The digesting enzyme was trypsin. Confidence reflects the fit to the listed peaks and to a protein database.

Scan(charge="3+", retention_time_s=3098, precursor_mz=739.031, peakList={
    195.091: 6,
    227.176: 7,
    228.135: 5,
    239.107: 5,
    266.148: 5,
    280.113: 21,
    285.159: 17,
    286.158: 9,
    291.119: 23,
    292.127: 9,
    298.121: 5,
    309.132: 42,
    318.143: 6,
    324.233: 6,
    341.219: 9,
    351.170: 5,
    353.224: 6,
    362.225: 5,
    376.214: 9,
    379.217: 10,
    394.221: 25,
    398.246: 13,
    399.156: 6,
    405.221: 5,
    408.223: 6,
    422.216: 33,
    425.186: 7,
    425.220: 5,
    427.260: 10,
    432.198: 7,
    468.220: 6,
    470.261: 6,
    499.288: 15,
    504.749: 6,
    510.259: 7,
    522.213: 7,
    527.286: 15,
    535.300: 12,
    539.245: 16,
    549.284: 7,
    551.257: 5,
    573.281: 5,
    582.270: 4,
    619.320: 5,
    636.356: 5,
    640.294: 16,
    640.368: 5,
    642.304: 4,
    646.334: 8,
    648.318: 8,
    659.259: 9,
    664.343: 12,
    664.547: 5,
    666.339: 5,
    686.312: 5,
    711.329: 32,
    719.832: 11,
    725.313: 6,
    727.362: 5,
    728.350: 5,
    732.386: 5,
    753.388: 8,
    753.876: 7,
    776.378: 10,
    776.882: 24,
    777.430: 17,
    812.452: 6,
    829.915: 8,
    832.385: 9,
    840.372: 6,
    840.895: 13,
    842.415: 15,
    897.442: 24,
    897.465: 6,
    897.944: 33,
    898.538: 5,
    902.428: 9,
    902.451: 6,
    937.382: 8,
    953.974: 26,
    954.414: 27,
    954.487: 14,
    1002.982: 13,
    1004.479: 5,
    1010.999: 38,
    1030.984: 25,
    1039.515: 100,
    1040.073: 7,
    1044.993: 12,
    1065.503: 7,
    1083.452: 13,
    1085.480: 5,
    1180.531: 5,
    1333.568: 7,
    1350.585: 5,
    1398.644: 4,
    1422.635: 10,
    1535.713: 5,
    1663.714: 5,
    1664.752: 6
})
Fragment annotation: 539.25 -> y4; 640.29 -> y5; 711.33 -> y6; 840.37 -> y7; 954.41 -> y8; 1083.45 -> y9; 719.83 -> y12^2; 776.38 -> y13^2; 840.90 -> y14^2; 897.44 -> y15^2; 953.97 -> y16^2; 1011.00 -> y17^2; 1039.52 -> y18^2; 195.09 -> b2; 309.13 -> b3; 422.22 -> b4; 535.30 -> b5; 664.34 -> b6; 777.43 -> b7; 522.21 -> y4-17; 937.38 -> y8-17; 1350.59 -> y11-17; 832.39 -> y14-17^2; 291.12 -> b3-18; 646.33 -> b6-18; 829.92 -> b15-18^2; 394.22 -> a4; 227.18 -> IL internal; 228.14 -> NI internal; 285.16 -> GNI internal; 341.22 -> NIL internal; 427.26 -> LEIA internal; 470.26 -> NILE internal; 897.94 -> y15^2+i
Best match: HGNILEIAQRENEATC(cam)FGR
Posterior probability: 99%
PTMs: carbamidomethylation on C16
Molecular formula: C92H147N31O31S
Calculated mass: 2214.0600 Da
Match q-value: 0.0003
Measured neutral mass: 2214.071 Da